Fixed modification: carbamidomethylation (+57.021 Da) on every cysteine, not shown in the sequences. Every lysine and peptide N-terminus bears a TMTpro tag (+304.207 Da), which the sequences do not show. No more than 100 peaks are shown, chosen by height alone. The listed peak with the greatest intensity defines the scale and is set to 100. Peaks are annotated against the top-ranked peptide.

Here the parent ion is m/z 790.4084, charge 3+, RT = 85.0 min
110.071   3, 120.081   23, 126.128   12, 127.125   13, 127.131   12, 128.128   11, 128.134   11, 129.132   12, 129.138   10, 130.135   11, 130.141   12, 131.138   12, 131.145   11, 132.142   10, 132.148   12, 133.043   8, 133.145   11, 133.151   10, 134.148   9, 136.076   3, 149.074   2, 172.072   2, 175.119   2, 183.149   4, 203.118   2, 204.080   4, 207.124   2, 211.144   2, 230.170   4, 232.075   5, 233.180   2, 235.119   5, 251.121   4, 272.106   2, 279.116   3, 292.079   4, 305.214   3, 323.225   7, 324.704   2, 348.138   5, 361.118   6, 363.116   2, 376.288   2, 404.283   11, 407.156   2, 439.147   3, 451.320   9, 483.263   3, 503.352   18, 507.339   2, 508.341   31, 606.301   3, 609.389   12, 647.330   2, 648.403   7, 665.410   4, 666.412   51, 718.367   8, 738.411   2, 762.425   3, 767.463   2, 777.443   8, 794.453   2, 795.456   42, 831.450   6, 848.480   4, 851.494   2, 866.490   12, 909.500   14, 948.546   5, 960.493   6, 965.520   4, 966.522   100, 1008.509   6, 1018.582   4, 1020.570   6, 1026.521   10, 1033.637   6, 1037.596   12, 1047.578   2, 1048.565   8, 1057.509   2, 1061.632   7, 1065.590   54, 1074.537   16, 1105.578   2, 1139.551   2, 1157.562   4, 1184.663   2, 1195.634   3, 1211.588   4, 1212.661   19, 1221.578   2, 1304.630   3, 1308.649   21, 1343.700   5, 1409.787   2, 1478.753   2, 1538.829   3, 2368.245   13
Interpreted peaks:
451.32	y1 +K
508.34	y2 +G
609.39	y3 +T
866.49	y6 +AEG
1026.52	y7 +C
1157.56	y8 +M
1304.63	y9 +F
404.28	b1 +V
503.35	b2 +V
666.41	b3 +Y
795.46	b4 +E
909.50	b5 +N
966.52	b6 +G
1065.59	b7 +V
1212.66	b8 +F
1343.70	b9 +M
324.70	y4-18^2+
848.48	y6-18
1008.51	y7-18
1139.55	y8-18
648.40	b3-18
777.44	b4-18
1047.58	b7-18
1048.57	b7-17
1195.63	b8-17
376.29	a1
767.46	a4
1037.60	a7
1184.66	a8
172.07	NG internal
204.08	CA-28 internal
232.08	CA internal
251.12	FM-28 internal
279.12	FM internal
292.08	MC internal
361.12	CAE internal
363.12	MCA internal
407.16	YEN internal
439.15	FMC internal
120.08	imm F
133.04	imm C(cam)
136.08	imm Y
305.21	intact tag
126.13	reporter
127.13	reporter
127.13	reporter
128.13	reporter
128.13	reporter
129.13	reporter
129.14	reporter
130.14	reporter
130.14	reporter
131.14	reporter
131.15	reporter
132.14	reporter
132.15	reporter
133.15	reporter
133.15	reporter
134.15	reporter
Best candidate: VVYENGVFMCAEGTGK
Assignment confidence: very high, 99%
Modified residues: only the fixed ones | Chemical formula: C92[13C]14H167N21[15N]4O31S2 | Precursor mass error: -0.8 ppm | Backbone bonds with an ion: 13 of 15 | Protein match: Dihydropyrimidinase-related protein 5 (Dpysl5, Q9JHU0)

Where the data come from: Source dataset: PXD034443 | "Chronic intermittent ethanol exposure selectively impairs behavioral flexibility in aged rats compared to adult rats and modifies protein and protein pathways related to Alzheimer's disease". This one is from Rattus norvegicus. Sample details: material: hippocampus; time: young adult (8 weeks old at start); tmt mix: ethanol gavage and water gavage rats; fraction: 4. The proteins underwent trypsin digestion. MS/MS acquired on Q Exactive HF.